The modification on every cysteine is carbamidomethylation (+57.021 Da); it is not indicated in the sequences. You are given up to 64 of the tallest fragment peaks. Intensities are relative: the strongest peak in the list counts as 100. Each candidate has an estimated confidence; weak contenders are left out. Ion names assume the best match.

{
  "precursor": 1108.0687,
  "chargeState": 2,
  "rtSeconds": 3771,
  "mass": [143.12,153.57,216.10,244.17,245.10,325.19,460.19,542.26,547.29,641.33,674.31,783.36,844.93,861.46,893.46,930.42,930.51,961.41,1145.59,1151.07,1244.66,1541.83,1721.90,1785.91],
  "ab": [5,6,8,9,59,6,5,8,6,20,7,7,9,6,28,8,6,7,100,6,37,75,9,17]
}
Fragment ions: 1145.59 y11; 1541.83 y15; 245.10 int. PM[Oxidation]; 1244.66 y12; 893.46 y17²⁺; 641.33 int. PM[Oxidation]PTVV; 1785.91 y17; 244.17 y2; 844.93 y16²⁺; 216.10 int. QS; 542.26 int. PM[Oxidation]PTV; 674.31 b6; 325.19 b3-H2O; 547.29 y5; 861.46 y17-CH4SO²⁺; 460.19 int. QSPM[Oxidation]
Candidate peptides:
1) LTQSPM[Oxidation]PTVVPETTVAMATPK [0.90]
PTMs: oxidation on M6 | Chemical formula: C96H163N23O32S2 | Theoretical neutral mass: 2214.1276 Da | Intensity explained: 88% | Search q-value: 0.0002 | Protein match: tRNA-dihydrouridine(47) synthase [NAD(P)(+)]-like (Dus3l, Q91XI1) | Position in protein: 224-244 | Observed mass: 2214.123 Da | Order taken from the database: L1-S4, P7-V9, P11-A16, M17-T19, P20-K21

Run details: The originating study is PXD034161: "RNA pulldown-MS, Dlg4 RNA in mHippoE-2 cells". This one is from Mus musculus. Peptides were produced with trypsin as the protease. Note that the instrument was Q Exactive HF.